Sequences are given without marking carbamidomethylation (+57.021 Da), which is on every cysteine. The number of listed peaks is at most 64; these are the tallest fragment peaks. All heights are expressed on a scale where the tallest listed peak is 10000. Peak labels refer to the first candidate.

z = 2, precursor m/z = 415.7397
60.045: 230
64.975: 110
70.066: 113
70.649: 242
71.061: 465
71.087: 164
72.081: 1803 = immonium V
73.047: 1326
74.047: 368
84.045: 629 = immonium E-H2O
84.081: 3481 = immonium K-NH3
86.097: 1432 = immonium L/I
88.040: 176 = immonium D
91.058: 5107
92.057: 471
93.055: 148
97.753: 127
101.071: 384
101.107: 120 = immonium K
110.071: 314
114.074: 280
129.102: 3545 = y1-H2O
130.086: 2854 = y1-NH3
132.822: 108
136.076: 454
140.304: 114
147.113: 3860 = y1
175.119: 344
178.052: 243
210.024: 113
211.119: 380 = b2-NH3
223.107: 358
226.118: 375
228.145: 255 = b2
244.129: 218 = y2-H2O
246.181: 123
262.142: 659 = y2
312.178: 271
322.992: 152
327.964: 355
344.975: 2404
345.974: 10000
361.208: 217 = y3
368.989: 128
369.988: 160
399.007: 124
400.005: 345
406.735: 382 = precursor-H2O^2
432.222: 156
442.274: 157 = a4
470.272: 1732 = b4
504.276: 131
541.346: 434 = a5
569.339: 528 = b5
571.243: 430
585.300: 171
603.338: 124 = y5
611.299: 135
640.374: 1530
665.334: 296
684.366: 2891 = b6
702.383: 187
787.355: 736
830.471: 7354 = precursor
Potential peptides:
1) ARLEVDK, probable
Mods: none; Calculated monoisotopic mass: 829.4658 Da; Error: -1.1 ppm; Bonds covered: 4 of 6; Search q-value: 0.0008; Protein: Aminopeptidase N (SAMN05444388_11055, A0A1M5SNZ2); Location: 448-454; Organism: Flavobacterium johnsoniae; Measured neutral mass: 829.465 Da

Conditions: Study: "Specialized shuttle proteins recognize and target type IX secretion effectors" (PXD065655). Taxon: Flavobacterium johnsoniae. Conditions of this sample: strain: CJ1827 (streptomycin-resistant derivative of ATCC 17061); material: cell lysate; medium: Casitone Yeast Extract (CYE); extract: anti-GFP co-immunoprecipitation after DSSO cross-linking. The protein sample was treated with trypsin for digestion. Instrument of acquisition: Q Exactive Plus. Fragment peaks have been charge-reduced to 1+ wherever their charge could be determined.